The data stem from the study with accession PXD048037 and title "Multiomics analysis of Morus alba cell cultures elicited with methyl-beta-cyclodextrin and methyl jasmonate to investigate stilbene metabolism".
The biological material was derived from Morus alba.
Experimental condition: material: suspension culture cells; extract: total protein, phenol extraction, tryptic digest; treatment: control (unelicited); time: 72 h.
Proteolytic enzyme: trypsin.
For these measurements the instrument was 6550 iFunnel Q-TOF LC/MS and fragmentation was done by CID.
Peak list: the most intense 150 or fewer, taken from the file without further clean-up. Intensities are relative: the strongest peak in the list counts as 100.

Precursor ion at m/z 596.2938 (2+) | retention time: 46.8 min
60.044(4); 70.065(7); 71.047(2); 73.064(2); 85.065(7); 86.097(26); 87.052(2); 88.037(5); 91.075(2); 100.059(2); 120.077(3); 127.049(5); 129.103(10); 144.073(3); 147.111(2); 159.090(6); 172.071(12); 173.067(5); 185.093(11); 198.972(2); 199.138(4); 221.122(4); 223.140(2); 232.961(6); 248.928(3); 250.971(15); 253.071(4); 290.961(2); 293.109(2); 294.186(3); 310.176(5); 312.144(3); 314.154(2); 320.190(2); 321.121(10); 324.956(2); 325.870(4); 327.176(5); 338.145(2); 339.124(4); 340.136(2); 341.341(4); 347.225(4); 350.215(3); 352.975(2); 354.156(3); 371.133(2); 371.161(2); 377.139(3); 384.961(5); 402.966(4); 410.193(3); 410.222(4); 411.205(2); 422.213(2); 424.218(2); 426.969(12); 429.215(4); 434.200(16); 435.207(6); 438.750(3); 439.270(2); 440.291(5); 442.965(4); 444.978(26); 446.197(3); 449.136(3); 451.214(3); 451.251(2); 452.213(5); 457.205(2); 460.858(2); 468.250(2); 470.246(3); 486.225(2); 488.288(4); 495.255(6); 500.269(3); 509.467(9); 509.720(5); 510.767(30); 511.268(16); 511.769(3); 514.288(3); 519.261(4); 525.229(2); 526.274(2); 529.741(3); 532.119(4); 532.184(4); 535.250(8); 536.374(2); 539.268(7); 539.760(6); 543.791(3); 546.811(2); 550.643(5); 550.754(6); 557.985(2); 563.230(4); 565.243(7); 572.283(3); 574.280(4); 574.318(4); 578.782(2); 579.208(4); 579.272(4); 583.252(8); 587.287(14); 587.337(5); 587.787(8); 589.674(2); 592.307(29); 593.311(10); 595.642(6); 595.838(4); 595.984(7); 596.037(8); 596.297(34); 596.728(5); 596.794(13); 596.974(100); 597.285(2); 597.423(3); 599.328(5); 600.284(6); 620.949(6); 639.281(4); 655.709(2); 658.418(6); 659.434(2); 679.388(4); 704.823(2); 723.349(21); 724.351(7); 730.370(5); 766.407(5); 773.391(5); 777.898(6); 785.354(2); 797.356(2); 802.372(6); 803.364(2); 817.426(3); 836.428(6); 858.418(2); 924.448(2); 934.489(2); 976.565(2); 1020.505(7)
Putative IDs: {"NGPSLMPGGSFK": 0.99}
Modifications: none | Elemental formula: C52H82N14O16S | Calculated monoisotopic mass: 1190.5754 Da | Precursor error: -2.0 ppm | Explained intensity: 34% | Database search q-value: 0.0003 | Source protein: 6-phosphogluconate dehydrogenase, decarboxylating (L484_026532, W9QZ41) | Residues: 140-151 | Precursor neutral mass: 1190.573 Da | Order not shown by the fragments: P3-S4, G8-S10
Peak assignments: 60.044 imm(S), 70.065 imm(P), 86.097 imm(L/I), 129.103 y1-H2O, 147.111 y1, 172.071 b2, 294.186 y2, 338.145 b4-H2O, 339.124 b4-NH3, 429.215 internal PSLM, 452.213 b5-NH3, 495.255 y5, 510.767 y10²⁺, 511.268 y10²⁺ M+1, 511.769 y10²⁺ M+2, 539.268 y11²⁺, 572.283 a6, 583.252 b6-NH3, 587.287 precursor-H2O²⁺, 587.787 precursor-H2O²⁺ M+1, 592.307 y6, 593.311 y6 M+1, 596.297 precursor²⁺, 596.794 precursor²⁺ M+1, 600.284 b6, 723.349 y7, 724.351 y7 M+1, 836.428 y8, 1020.505 y10